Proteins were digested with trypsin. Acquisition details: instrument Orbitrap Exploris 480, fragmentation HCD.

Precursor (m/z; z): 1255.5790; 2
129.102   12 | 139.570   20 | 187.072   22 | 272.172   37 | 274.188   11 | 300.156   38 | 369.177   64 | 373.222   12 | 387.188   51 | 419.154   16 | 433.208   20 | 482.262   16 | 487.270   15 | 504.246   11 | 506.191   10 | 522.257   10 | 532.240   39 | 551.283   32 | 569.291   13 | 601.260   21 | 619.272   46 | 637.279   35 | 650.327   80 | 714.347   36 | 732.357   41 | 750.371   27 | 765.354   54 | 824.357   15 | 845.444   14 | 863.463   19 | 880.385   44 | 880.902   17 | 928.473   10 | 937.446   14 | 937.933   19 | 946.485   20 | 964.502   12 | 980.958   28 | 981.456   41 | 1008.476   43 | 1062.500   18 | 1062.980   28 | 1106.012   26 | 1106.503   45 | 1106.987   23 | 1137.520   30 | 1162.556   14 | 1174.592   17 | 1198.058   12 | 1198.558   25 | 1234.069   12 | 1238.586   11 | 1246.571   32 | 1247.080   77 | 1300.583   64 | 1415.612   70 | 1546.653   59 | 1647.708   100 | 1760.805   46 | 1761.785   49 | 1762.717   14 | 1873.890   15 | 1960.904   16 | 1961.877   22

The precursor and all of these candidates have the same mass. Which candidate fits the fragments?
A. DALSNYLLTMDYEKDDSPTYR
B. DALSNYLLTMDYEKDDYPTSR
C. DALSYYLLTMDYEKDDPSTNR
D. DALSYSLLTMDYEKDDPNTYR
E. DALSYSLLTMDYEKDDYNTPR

Answer E: DALSYSLLTMDYEKDDYNTPR.

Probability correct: 99%
Ions assigned: 187.072: b2; 272.172: y2; 300.156: b3; 369.177: b4-H2O; 373.222: y3; 387.188: b4; 487.270: y4; 532.240: b5-H2O; 619.272: b6-H2O; 637.279: b6; 650.327: y5; 732.357: b7-H2O; 750.371: b7; 765.354: y6; 824.357: y13²⁺; 845.444: b8-H2O; 863.463: b8; 880.385: y7; 880.902: y14²⁺; 937.446: y15²⁺; 946.485: b9-H2O; 964.502: b9; 980.958: y16²⁺; 981.456: y16²⁺ 13C; 1008.476: y8; 1062.500: y17²⁺; 1106.012: y18²⁺; 1137.520: y9; 1162.556: y19²⁺; 1198.058: y20²⁺; 1198.558: y20²⁺ 13C; 1246.571: precursor-H2O²⁺; 1247.080: precursor-NH3²⁺; 1300.583: y10; 1415.612: y11; 1546.653: y12; 1647.708: y13; 1760.805: y14; 1873.890: y15; 1960.904: y16